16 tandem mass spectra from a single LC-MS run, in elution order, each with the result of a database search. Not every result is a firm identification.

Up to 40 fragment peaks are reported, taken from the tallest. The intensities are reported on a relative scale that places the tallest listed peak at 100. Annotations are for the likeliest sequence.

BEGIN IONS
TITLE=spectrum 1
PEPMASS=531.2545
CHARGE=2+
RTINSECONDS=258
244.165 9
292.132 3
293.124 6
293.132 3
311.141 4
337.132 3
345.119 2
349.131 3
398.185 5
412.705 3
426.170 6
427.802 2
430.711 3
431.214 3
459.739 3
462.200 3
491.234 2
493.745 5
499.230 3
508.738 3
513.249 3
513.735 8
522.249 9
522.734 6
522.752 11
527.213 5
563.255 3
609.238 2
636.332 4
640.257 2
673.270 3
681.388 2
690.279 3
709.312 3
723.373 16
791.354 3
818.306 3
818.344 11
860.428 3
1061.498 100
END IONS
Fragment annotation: 244.17 = y(2), 311.14 = a(3), 426.17 = b(4), 430.71 = y(7)²⁺, 522.25 = p-H2O²⁺, 522.73 = p-NH3²⁺, 522.75 = p-H2O²⁺+i, 527.21 = b(5), 636.33 = y(5), 690.28 = b(6), 723.37 = y(6), 818.34 = b(7), 860.43 = y(7), 1061.50 = p
ID: (+57.02)-SGHSTYQPK (confidence 60%) / SGH(+57.02)STYQPK (confidence 10%) / none of these (confidence 30%)

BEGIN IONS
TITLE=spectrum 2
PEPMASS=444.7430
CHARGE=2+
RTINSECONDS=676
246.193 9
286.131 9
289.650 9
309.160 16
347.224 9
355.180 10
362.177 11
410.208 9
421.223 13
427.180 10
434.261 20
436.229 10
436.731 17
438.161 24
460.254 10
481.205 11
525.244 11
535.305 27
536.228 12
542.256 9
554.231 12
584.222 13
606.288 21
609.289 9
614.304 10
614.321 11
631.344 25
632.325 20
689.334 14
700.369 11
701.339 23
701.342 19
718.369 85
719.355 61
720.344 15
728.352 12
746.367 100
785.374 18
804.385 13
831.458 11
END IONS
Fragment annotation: 347.22 = y(3), 434.26 = y(4), 436.23 = p-NH3²⁺, 535.31 = y(5), 542.26 = b(6), 631.34 = y(6)-H2O, 632.33 = y(6)-NH3, 700.37 = y(7)-H2O, 701.34 = y(7)-NH3, 718.37 = y(7), 831.46 = y(8)
ID: GLS(-18.01)NTSTVK (confidence 65%) / GLSNT(-18.01)STVK (confidence 15%) / none of these (confidence 20%)

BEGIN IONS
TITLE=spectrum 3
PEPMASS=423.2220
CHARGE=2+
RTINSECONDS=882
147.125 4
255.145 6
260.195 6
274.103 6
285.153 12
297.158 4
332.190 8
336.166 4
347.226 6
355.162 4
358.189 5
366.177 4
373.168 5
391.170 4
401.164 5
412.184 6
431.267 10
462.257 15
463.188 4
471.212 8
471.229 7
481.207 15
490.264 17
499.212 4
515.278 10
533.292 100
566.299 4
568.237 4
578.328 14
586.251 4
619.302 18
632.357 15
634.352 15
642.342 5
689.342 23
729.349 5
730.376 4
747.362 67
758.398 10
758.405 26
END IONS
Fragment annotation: 260.20 = y(2), 274.10 = internal ADS, 347.23 = y(3), 355.16 = internal S(-18.01)VAD, 366.18 = b(5)-H2O, 373.17 = internal VADS, 462.26 = y(4), 481.21 = b(6)-H2O, 499.21 = b(6), 515.28 = y(5)-H2O, 533.29 = y(5), 568.24 = b(7)-H2O, 586.25 = b(7), 632.36 = y(6), 758.41 = y(8)
ID: SGS(-18.01)VADSIK (confidence 65%) / S(-18.01)GSVADSIK (confidence 25%)

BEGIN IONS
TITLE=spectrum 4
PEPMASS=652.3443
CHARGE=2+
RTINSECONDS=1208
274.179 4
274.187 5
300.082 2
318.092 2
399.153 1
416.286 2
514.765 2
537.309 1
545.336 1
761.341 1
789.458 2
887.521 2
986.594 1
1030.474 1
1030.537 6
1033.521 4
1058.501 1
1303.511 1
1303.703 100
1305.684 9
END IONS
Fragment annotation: 300.08 = b(3)-H2O, 318.09 = b(3), 399.15 = b(4)-H2O, 416.29 = y(4), 537.31 = y(10)²⁺, 887.52 = y(8), 986.59 = y(9), 1058.50 = b(10)
ID: DDSVVEKDVAVK (confidence 90%)
Chemical formula: C55H94N14O22; Intensity explained: 8%; Bond coverage: 5 of 11; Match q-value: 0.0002

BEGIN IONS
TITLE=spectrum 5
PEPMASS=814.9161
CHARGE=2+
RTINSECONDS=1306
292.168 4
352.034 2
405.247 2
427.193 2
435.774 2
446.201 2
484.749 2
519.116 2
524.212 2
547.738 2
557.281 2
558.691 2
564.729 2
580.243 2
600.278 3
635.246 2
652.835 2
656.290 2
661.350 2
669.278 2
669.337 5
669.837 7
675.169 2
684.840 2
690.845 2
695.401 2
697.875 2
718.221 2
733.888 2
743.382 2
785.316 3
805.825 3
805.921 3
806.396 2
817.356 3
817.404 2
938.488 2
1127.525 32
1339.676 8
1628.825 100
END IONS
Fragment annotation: none
ID: unassigned

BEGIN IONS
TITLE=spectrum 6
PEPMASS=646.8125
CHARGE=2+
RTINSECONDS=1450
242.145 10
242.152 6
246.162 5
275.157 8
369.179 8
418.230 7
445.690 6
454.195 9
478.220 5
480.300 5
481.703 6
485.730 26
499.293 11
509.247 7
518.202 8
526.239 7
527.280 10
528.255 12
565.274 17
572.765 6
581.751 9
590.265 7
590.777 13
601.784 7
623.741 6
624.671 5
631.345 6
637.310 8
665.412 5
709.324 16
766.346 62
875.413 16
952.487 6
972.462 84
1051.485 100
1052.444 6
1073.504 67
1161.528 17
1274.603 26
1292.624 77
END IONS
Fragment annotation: 242.15 = b(2), 526.24 = y(11)²⁺, 527.28 = b(5), 565.27 = y(5), 581.75 = y(12)-NH3²⁺, 590.27 = y(12)²⁺, 709.32 = y(7), 766.35 = y(8), 1051.49 = y(11), 1161.53 = y(12)-H2O, 1292.62 = p
ID: IQN(+0.98)GIGGSGDFAR (confidence 70%) / none of these (confidence 30%)

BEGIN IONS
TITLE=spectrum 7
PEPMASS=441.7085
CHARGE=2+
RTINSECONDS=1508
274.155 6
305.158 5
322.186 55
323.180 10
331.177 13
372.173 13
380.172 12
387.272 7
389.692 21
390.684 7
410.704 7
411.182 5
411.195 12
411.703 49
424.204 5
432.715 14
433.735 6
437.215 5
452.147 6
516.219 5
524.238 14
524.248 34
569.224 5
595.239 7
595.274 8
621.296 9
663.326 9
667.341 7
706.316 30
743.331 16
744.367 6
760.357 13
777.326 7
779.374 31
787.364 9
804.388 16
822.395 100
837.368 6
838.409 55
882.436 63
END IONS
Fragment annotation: 305.16 = y(2)-NH3, 322.19 = y(2), 437.22 = y(3), 524.25 = y(4), 595.27 = y(5)
ID: GFT(-18.01)ASDFR (confidence 85%) / none of these (confidence 15%)
Chemical formula: C40H55N11O12; Intensity explained: 15%; Bond coverage: 4 of 7; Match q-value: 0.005

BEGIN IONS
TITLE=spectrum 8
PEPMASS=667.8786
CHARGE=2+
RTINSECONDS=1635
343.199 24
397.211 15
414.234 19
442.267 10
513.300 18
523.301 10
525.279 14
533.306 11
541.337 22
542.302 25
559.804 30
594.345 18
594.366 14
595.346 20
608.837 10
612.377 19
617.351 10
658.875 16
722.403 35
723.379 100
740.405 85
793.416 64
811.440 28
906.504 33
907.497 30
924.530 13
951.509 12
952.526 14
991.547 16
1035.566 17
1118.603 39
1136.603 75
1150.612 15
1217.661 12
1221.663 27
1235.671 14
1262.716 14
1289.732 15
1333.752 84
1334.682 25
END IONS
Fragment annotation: none
ID: unassigned

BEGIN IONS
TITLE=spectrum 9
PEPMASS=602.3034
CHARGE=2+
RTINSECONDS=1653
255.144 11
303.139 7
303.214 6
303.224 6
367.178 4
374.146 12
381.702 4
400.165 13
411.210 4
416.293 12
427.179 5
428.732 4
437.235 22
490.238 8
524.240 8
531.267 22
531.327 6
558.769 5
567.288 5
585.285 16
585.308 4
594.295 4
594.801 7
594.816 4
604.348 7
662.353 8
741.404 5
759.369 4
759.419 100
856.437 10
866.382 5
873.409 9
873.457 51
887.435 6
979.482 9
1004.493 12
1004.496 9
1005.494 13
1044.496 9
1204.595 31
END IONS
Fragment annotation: 303.21 = y(2), 374.15 = internal AGMN, 400.17 = internal GMNP, 416.29 = y(3), 427.18 = b(5)-H2O, 437.24 = y(7)²⁺, 531.27 = y(9)²⁺, 531.33 = y(4), 585.31 = internal PMDLK, 662.35 = y(5), 741.40 = y(6)-H2O, 759.42 = y(6), 856.44 = y(7)-NH3, 873.46 = y(7), 1004.50 = y(8), 1044.50 = y(9)-NH3
ID: AAGMNPMDLKR (confidence 99%)
Chemical formula: C49H86N16O15S2; Intensity explained: 60%; Bond coverage: 8 of 10; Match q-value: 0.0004

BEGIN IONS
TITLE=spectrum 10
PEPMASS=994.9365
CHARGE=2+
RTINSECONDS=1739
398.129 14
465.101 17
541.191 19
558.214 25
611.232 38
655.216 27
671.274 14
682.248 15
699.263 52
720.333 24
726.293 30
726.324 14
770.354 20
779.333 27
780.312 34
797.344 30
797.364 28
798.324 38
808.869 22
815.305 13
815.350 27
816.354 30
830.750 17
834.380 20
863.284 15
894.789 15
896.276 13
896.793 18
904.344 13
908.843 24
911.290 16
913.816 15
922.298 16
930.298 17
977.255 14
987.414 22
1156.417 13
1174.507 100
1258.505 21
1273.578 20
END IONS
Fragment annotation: 541.19 = b(6)-NH3, 558.21 = b(6), 699.26 = b(8)-NH3, 720.33 = y(6), 797.34 = b(9)-H2O, 798.32 = b(9)-NH3, 808.87 = y(15)²⁺, 815.35 = b(9), 834.38 = y(7), 1174.51 = y(10), 1273.58 = y(11)
ID: AGDENAASVPDQNDLDAMR (confidence 90%)
Chemical formula: C78H125N25O34S; Intensity explained: 40%; Bond coverage: 6 of 18; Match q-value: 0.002

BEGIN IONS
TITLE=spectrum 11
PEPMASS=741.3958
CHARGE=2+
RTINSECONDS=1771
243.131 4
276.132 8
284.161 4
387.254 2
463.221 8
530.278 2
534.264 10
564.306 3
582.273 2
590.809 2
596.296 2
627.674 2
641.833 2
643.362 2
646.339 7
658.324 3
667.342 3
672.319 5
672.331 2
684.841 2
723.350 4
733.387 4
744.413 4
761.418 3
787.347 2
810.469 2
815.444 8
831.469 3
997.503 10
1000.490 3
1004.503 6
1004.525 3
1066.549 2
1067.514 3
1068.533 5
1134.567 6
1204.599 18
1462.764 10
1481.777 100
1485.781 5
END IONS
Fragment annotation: 284.16 = b(3)-H2O, 530.28 = b(5), 534.26 = y(10)²⁺, 590.81 = y(11)²⁺, 643.36 = y(6), 667.34 = b(6), 684.84 = y(13)²⁺, 744.41 = y(7), 815.44 = y(8), 1067.51 = y(10), 1481.78 = p
ID: LSTIDHATGPWGVK (confidence 85%) / none of these (confidence 15%)
Chemical formula: C67H104N18O20; Intensity explained: 51%; Bond coverage: 7 of 13; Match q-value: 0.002

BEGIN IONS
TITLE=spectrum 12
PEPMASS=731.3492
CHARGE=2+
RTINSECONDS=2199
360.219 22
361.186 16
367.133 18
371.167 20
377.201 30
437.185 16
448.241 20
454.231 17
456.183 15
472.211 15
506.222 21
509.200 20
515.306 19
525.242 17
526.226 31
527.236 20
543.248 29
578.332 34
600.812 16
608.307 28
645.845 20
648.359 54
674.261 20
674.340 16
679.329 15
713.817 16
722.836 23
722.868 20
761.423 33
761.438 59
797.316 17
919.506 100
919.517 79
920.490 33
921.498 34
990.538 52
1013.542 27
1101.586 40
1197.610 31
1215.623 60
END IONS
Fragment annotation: 377.20 = y(3), 448.24 = y(4), 608.31 = y(12)²⁺, 648.36 = y(6), 722.84 = p-NH3²⁺, 761.44 = y(7), 797.32 = b(8)-NH3, 1101.59 = y(11), 1197.61 = y(12)-H2O, 1215.62 = y(12)
ID: DMNS(-18.01)DGVISLAETK (confidence 20%) / DMNSD(-18.01)GVISLAETK (confidence 20%) / none of these (confidence 60%)

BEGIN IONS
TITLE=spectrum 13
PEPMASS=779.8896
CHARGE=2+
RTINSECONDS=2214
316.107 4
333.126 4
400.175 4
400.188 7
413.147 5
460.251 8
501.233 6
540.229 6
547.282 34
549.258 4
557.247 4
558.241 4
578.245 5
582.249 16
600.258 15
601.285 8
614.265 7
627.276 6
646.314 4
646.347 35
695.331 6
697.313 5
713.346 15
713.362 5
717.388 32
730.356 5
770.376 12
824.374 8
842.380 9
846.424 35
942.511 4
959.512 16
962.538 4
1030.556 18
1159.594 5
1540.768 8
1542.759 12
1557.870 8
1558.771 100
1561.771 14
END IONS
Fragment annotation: 400.19 = b(4), 460.25 = y(4), 547.28 = y(5), 582.25 = b(6)-H2O, 600.26 = b(6), 646.35 = y(6), 695.33 = b(7)-H2O, 713.35 = b(7), 717.39 = y(7), 730.36 = y(14)²⁺, 824.37 = b(8)-H2O, 842.38 = b(8), 846.42 = y(8), 959.51 = y(9), 1030.56 = y(10), 1159.59 = y(11), 1558.77 = p
ID: VGQDEALEAVSDAVR (confidence 99%)
Chemical formula: C64H107N19O26; Intensity explained: 72%; Bond coverage: 9 of 14; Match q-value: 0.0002

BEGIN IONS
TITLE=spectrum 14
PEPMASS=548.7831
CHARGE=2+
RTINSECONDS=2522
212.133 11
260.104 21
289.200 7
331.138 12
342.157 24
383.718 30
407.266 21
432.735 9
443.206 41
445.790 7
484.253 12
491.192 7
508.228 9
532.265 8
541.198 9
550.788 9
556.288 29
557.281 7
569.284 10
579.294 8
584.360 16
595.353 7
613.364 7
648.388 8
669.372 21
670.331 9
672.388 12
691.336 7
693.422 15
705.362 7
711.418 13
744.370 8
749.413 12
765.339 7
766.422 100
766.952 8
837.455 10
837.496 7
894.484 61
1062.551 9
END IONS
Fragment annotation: 260.10 = b(3), 331.14 = b(4), 342.16 = y(2), 383.72 = y(6)²⁺, 443.21 = y(3), 556.29 = y(4), 669.37 = y(5), 766.42 = y(6), 837.46 = y(7), 894.48 = y(8)
ID: AMGAPLITWH (confidence 99%)
Chemical formula: C51H77N13O12S; Intensity explained: 55%; Bond coverage: 7 of 9; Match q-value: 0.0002

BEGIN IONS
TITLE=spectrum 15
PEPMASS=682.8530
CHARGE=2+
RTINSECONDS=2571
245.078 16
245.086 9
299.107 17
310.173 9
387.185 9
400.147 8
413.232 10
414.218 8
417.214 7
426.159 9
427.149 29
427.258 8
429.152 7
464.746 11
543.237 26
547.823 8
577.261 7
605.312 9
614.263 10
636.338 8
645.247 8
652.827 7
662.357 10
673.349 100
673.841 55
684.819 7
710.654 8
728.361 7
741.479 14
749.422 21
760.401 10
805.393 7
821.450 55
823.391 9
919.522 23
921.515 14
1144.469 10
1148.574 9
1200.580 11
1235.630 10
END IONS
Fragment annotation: 426.16 = b(4)-H2O, 427.15 = b(4)-NH3, 543.24 = b(5), 636.34 = y(5), 673.35 = p-NH3²⁺, 749.42 = y(6), 823.39 = b(8)-H2O, 919.52 = y(8)
ID: QADEVAINDLFK picked at isotope +2 (confidence 80%) / none of these (confidence 20%)

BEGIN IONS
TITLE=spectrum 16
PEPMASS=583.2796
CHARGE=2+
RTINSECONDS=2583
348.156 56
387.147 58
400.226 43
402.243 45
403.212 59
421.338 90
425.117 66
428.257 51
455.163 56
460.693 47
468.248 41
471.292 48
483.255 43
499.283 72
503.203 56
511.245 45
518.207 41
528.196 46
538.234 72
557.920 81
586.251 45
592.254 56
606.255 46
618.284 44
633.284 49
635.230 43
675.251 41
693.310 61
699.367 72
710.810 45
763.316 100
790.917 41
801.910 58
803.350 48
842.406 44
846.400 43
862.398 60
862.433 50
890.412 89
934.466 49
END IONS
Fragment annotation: 428.26 = b(4), 471.29 = a(5), 499.28 = b(5), 538.23 = y(4), 862.43 = a(8), 890.41 = b(8)
ID: VVTQAEFDAW (confidence 60%) / none of these (confidence 40%)

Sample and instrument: This one is from Caulobacter vibrioides NA1000. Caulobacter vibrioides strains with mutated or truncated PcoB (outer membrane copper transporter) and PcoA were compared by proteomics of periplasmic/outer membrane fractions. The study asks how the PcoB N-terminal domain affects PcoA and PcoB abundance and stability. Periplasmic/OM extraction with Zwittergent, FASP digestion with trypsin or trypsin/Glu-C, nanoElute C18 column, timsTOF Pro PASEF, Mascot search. Conditions of this sample: strain: NA1000; medium: PYE. The enzyme used for digestion was trypsin. The mass spectrometer used for acquisition was timsTOF Pro.